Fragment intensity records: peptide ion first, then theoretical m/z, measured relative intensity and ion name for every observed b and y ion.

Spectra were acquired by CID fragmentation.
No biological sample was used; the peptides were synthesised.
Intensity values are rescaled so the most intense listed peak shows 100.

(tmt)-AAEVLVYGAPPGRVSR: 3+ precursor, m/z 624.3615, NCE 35
262.15	3	y2
301.21	6	b1
336.20	4	y6 2+
361.22	5	y3
372.24	6	b2
384.73	46	y7 2+
420.25	7	y8 2+
448.76	11	y9 2+
501.29	24	b3
517.32	6	y4
530.29	25	y10 2+
574.34	6	y5
579.82	10	y11 2+
600.36	55	b4
636.36	4	y12 2+
671.39	17	y6
685.90	28	y13 2+
713.44	100	b5
750.42	18	y14 2+
755.93	16	b13 2+
768.45	44	y7
785.94	28	y15 2+
805.47	7	b14 2+
812.51	69	b6
839.48	6	y8
848.98	33	b15 2+
896.51	13	y9
975.57	7	b7
1032.59	12	b8
1059.57	8	y10
1103.63	14	b9
1158.64	1	y11

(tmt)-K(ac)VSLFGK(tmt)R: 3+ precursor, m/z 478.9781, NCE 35
175.12	16	y1
200.64	1	b1 2+
293.69	13	b3 2+
295.20	5	y3 2+
350.23	1	b4 2+
368.74	12	y4 2+
400.28	27	b1
423.77	2	b5 2+
425.28	8	y5 2+
468.80	28	y6 2+
499.34	17	b2
518.33	39	y7 2+
586.38	34	b3
589.40	5	y3
630.91	100	b7 2+
699.46	36	b4
736.47	3	y4
846.53	5	b5
849.55	1	y5
903.55	1	b6
936.58	2	y6
1035.65	3	y7

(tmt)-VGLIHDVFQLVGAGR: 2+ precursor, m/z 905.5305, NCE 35
329.24	13	b1
360.20	10	y4
386.26	26	b2
459.27	10	y5
473.78	5	y9 2+
482.29	11	b7 2+
499.34	61	b3
555.83	8	b8 2+
572.35	11	y6
599.82	3	y11 2+
612.43	49	b4
619.86	38	b9 2+
676.40	21	b10 2+
700.41	10	y7
712.90	2	y13 2+
725.93	3	b11 2+
741.41	7	y14 2+
749.49	23	b5
754.45	5	b12 2+
789.96	5	b13 2+
818.47	3	b14 2+
847.48	25	y8
864.51	82	b6
946.55	100	y9
963.58	15	b7
1061.57	41	y10
1110.65	10	b8
1198.63	87	y11
1238.71	11	b9
1311.72	38	y12
1351.79	11	b10
1424.80	8	y13
1450.86	11	b11
1481.82	39	y14
1507.88	3	b12
1578.92	3	b13
1635.94	8	b14

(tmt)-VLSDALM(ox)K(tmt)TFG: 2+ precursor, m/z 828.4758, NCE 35
329.24	14	b1
644.38	100	b4
666.90	29	b8 2+
681.41	14	y4
715.42	29	b5
717.43	43	b9 2+
790.96	43	b10 2+
1012.57	43	y7
1214.63	14	y9
1327.71	14	y10

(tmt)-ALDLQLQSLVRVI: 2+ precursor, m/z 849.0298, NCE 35
301.21	10	b1
387.27	3	y3
414.29	13	b2
486.34	5	y4
528.33	4	y9 2+
529.32	91	b3
584.87	2	y10 2+
599.42	3	y5
642.40	11	b4
686.46	13	y6
698.93	2	y12 2+
733.95	71	b11 2+
770.46	40	b5
783.48	46	b12 2+
814.51	14	y7
883.55	17	b6
927.60	14	y8
1011.60	14	b7
1055.66	18	y9
1098.64	8	b8
1168.74	100	y10
1211.72	5	b9
1283.77	19	y11
1310.79	7	b10
1396.85	17	y12